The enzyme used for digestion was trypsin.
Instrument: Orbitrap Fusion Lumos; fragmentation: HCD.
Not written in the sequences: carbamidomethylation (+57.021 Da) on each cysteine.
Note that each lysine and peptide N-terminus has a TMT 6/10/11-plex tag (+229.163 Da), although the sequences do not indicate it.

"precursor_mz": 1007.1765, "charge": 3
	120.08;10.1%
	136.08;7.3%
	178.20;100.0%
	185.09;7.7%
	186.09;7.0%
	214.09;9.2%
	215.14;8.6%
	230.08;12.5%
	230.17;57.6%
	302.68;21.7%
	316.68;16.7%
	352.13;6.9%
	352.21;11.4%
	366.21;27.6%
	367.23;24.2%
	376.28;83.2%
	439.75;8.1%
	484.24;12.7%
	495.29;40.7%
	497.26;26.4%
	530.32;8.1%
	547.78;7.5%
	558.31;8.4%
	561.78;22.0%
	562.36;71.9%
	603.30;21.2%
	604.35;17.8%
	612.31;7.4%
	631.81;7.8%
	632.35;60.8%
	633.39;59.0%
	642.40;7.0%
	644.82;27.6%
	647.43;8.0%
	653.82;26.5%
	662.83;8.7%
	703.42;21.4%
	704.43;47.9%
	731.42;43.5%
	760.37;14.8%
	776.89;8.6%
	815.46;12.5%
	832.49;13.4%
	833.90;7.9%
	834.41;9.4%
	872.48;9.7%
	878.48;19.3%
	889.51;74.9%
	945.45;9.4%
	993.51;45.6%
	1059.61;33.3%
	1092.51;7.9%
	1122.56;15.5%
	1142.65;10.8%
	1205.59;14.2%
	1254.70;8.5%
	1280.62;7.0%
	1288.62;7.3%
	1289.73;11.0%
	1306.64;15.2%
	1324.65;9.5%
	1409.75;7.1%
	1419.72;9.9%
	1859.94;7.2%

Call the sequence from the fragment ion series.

With a charge of 3+, the precursor at m/z 1007.1765 amounts to 3018.508 Da as a neutral molecule.

The y series goes from the C-terminus, and its starting value is water plus a proton (19.018):
y1 376.28: +357.26 = K(+229.16)
y2 562.36: +186.08 = W
y3 633.39: +71.03 = A
y4 704.43: +71.04 = A
y5 832.49: +128.06 = Q
y6 889.51: +57.02 = G
y8 1059.61: +170.10 = a gap that could be A + V, or G + L/I
Last y ion to MH+: 1959.90 = an unresolved gap

b series, reading in from the N-terminus, initial value a proton (1.007):
b1 367.23: +366.22 = H with the terminal +229.16
b2 495.29: +128.06 = Q
b3 632.35: +137.06 = H
b4 731.42: +99.07 = V
b5 878.48: +147.06 = F
b6 993.51: +115.03 = D
b7 1122.56: +129.05 = E
b9 1324.65: +202.09 = a gap that could be A + M, or T + T

b 1324.65 plus y 1059.61 differs from the neutral mass plus two protons by 636.26 = an unresolved gap

Putting the steps together: HQHVFDE[gap 202.09][gap 636.26][gap 170.10]GQAAWK. This is not a full sequence.

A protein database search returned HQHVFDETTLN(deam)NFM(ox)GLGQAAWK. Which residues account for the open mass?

TT weighs 202.095, for the gap of 202.09.
LN(deam)NFM(ox) weighs 636.258, for the gap of 636.26.
GL weighs 170.106, for the gap of 170.10.
Total: 3018.506 Da calculated, 3018.508 Da from the precursor.

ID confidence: probable, 90%
Alternatives: HQHVFDETTLNN(deam)FM(ox)GLGQAAWK, unlikely, 10%
Annotated peaks for the first candidate:
376.28,y_1
889.51,y_6
562.36,y_2
632.35,b_3
633.39,y_3
230.17,whole tag
704.43,y_4
993.51,b_6
731.42,b_4
495.29,b_2
1059.61,y_8
366.21,b_4^2
653.82,b_9-H2O^2
497.26,b_6^2
367.23,b_1
561.78,b_7^2
703.42,a_4
603.30,b_8-H2O^2
878.48,b_5
604.35,a_3
316.68,b_3^2
1122.56,b_7
1306.64,b_9-H2O
1205.59,b_8-H2O
832.49,y_5
230.08,internal N(deam)N
815.46,y_5-NH3
1289.73,y_10-CH4SO
1142.65,y_9-CH4SO
120.08,immonium F
1419.72,b_10-H2O
872.48,y_6-NH3
1324.65,b_9
834.41,b_12^2 M+1
662.83,b_9^2
215.14,internal TL
776.89,b_11^2
439.75,b_5^2
530.32,y_8^2
833.90,b_12^2
612.31,b_8^2
186.09,internal GQ
352.13,internal FM(ox)G